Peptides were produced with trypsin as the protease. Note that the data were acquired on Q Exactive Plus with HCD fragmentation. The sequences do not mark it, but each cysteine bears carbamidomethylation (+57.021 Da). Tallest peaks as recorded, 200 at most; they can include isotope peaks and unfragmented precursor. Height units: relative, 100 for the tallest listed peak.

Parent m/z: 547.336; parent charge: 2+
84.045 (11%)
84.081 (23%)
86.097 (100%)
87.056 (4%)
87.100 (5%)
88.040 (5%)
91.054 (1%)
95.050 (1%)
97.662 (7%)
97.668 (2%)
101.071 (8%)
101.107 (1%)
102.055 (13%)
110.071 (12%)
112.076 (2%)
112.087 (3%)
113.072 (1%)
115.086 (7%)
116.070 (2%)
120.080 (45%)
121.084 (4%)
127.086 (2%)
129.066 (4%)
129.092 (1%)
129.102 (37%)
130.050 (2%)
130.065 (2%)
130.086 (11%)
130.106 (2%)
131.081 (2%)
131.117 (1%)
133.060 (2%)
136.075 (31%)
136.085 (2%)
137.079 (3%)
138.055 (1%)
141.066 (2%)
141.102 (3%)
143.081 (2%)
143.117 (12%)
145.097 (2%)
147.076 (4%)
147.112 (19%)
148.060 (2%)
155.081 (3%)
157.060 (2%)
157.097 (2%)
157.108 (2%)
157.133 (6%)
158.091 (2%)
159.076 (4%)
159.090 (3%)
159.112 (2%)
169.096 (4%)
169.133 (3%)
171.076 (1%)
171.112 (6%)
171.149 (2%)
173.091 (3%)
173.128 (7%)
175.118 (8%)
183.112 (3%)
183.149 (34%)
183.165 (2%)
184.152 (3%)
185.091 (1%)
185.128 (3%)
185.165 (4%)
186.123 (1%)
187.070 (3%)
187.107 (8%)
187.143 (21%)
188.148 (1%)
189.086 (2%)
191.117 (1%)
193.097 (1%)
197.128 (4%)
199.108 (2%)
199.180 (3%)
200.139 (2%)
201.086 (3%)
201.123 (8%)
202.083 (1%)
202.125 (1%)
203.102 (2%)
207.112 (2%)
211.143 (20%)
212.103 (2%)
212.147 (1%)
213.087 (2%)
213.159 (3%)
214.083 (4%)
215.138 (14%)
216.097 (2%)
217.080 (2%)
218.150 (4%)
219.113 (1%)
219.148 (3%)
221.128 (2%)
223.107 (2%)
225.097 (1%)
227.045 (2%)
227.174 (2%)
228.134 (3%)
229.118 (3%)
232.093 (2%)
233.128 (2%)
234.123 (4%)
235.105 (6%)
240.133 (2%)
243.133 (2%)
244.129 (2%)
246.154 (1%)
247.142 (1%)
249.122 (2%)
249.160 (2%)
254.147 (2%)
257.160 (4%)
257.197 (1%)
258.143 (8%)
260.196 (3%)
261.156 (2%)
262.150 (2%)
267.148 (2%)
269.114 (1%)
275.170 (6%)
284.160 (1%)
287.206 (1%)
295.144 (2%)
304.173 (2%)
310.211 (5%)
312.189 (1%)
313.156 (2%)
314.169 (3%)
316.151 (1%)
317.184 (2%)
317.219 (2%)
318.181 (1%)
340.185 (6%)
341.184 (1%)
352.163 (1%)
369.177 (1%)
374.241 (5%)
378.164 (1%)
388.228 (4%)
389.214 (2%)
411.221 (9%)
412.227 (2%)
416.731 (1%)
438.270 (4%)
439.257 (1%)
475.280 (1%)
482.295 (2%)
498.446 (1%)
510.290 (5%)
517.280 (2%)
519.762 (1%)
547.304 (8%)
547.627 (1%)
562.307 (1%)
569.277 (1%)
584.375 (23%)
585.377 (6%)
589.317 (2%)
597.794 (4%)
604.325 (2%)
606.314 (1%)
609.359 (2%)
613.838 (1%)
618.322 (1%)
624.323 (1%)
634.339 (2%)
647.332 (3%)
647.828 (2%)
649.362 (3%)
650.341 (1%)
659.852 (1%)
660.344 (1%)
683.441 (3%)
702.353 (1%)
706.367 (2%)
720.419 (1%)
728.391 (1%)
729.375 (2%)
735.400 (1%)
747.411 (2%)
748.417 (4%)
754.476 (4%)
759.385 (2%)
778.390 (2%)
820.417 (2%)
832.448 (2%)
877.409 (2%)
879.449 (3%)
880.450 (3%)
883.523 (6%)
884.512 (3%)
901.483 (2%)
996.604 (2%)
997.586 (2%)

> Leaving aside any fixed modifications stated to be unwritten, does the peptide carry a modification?
None to report.

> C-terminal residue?
Residue: lysine (K).

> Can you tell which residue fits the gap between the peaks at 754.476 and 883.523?
Gap: 129.047 | Match: glutamate (E) | Residue mass: 129.043

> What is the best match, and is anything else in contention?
{"PLEAVPLVQK": 0.98}

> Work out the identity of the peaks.
84.05 imm. E-H2O, 84.08 imm. K-NH3, 86.10 imm. L/I, 87.10 imm. L/I M+1, 101.07 imm. Q, 101.11 imm. K, 102.06 imm. E, 129.10 y1-H2O, 130.09 y1-NH3, 147.11 y1, 183.15 a2, 184.15 a2 M+1, 211.14 b2, 212.15 b2 M+1, 257.16 y2-H2O, 258.14 y2-NH3, 275.17 y2, 310.21 VPL internal, 312.19 a3, 314.17 LEA internal, 340.19 b3, 374.24 y3, 411.22 b4, 412.23 b4 M+1, 438.27 PLVQ internal, 482.30 a5, 510.29 b5, 584.38 y5, 585.38 y5 M+1, 683.44 y6, 720.42 b7, 754.48 y7, 883.52 y8, 996.60 y9

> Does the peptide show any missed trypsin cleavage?
None were missed.

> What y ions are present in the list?
y1, y2, y3, y5, y6, y7, y8 and y9.

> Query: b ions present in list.
b2, b3, b4, b5 and b7.